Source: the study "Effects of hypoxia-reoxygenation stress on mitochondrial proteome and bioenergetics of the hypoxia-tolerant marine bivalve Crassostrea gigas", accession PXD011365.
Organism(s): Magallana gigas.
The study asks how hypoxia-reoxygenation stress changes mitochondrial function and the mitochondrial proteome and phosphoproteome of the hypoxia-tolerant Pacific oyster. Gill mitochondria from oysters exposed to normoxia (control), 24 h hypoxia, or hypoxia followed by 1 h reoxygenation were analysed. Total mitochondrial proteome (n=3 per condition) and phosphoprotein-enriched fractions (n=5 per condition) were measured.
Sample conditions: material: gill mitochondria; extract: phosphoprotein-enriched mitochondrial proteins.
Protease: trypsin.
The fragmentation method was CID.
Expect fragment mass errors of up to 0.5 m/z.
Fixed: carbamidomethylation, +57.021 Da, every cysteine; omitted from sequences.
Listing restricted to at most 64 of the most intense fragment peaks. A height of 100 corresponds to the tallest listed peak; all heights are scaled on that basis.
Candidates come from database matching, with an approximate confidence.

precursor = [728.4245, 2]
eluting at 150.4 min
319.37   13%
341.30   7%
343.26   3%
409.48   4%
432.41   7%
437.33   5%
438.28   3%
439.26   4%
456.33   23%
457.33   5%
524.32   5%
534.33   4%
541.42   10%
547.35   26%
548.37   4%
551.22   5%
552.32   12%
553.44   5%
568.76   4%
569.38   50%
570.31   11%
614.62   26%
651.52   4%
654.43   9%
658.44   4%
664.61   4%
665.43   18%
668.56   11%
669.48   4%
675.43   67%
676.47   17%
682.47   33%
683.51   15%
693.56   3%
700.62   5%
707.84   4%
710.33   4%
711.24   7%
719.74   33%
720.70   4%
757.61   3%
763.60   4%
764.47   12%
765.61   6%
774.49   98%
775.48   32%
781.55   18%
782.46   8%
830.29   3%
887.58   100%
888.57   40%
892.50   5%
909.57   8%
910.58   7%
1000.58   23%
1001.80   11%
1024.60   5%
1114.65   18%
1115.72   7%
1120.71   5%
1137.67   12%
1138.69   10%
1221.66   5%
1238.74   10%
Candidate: LDINLLVQDLTAK
Confidence in the match: 0.99
Modified residues: none | Chemical formula: C65H114N16O21 | Calculated monoisotopic mass: 1454.8344 Da | Error: +0.0 ppm | Share of listed intensity explained: 88% | Cleavages seen: 10 of 12 | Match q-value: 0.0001 | Stretches of unproven order: L1-D2, A12-K13
Ion assignments: 319.37 -> y3, 432.41 -> y4, 439.26 -> b4-NH3, 456.33 -> b4, 457.33 -> b4 isotope, 541.42 -> a5, 547.35 -> y5, 548.37 -> y5 isotope, 552.32 -> b5-NH3, 553.44 -> b5-NH3 isotope, 569.38 -> b5, 570.31 -> b5 isotope, 614.62 -> y11++, 654.43 -> a6, 658.44 -> y6-NH3, 665.43 -> b6-NH3, 675.43 -> y6, 676.47 -> y6 isotope, 682.47 -> b6, 683.51 -> b6 isotope, 719.74 -> precursor-H2O++, 763.60 -> b7-H2O, 764.47 -> b7-NH3, 765.61 -> b7-NH3 isotope, 774.49 -> y7, 775.48 -> y7 isotope, 781.55 -> b7, 782.46 -> b7 isotope, 887.58 -> y8, 888.57 -> y8 isotope, 892.50 -> b8-NH3, 909.57 -> b8, 1000.58 -> y9, 1024.60 -> b9, 1114.65 -> y10, 1115.72 -> y10 isotope, 1120.71 -> b10-NH3, 1137.67 -> b10, 1138.69 -> b10 isotope, 1221.66 -> b11-NH3, 1238.74 -> b11